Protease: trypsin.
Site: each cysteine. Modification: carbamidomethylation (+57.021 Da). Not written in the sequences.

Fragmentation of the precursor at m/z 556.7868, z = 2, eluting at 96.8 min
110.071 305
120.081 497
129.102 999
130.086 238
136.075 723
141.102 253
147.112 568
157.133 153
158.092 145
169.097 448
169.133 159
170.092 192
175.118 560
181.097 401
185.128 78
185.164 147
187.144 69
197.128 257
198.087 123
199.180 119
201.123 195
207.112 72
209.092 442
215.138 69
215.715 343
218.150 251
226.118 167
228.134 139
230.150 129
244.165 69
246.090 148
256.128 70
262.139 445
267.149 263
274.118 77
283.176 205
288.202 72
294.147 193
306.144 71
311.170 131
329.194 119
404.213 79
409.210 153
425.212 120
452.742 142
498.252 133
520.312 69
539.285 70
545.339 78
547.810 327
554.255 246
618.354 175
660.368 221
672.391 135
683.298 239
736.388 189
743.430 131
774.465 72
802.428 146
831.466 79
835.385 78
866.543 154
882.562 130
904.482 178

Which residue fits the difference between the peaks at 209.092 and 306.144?
It works out to 97.052, which fits proline (P) (residue mass 97.053).

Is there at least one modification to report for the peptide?
Modified: yes (cyclisation to pyroglutamate on the N-terminus and oxidation on M9).

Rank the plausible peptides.
[Gln->pyro-Glu]-QPPASELIM[Oxidation]K
Match confidence: 0.99

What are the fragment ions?
147.112	y1
294.147	y2
520.312	y4
736.388	y6
404.213	y7^2+
904.482	y8
452.742	y8^2+
209.092	b2
306.144	b3
129.102	y1-H2O
130.086	y1-NH3
230.150	y2-CH4SO
672.391	y6-CH4SO
743.430	y7-CH4SO
181.097	a2

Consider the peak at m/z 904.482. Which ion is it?
m/z 904.482 is due to y8, that is, the last 8 residues (PASELIMK), charge 1+.

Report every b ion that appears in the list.
b2 and b3.